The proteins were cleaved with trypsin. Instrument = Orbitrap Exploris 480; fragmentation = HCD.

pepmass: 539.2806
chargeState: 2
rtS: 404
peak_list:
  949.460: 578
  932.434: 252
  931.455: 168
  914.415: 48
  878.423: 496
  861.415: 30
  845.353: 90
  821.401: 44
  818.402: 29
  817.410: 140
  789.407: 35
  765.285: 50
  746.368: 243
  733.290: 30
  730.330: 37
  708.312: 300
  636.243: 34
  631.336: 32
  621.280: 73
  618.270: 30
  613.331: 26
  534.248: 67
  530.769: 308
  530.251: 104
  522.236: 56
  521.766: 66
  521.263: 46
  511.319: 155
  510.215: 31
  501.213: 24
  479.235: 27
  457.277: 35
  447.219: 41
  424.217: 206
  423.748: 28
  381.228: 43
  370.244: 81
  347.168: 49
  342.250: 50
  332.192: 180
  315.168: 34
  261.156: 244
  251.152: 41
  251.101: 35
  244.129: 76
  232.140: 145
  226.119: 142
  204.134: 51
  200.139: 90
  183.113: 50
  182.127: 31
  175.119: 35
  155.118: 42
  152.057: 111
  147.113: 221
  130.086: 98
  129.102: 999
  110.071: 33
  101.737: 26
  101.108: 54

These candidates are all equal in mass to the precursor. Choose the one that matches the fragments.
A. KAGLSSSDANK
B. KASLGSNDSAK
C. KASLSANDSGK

A: KAGLSSSDANK. Match counts for b and y ions: 17 for A, 8 for B and 6 for C.

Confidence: 0.99
Peak identities:
- 101.108: a1
- 129.102: y1-H2O
- 130.086: y1-NH3
- 147.113: y1
- 182.127: b2-H2O
- 183.113: b2-NH3
- 200.139: b2
- 244.129: y2-NH3
- 261.156: y2
- 315.168: y3-NH3
- 332.192: y3
- 342.250: a4
- 370.244: b4
- 447.219: y4
- 457.277: b5
- 530.769: p-NH3^2
- 534.248: y5
- 613.331: b7-H2O
- 621.280: y6
- 631.336: b7
- 708.312: y7
- 746.368: b8
- 789.407: a9
- 817.410: b9
- 821.401: y8
- 878.423: y9
- 914.415: b10-NH3
- 931.455: b10
- 932.434: y10-NH3
- 949.460: y10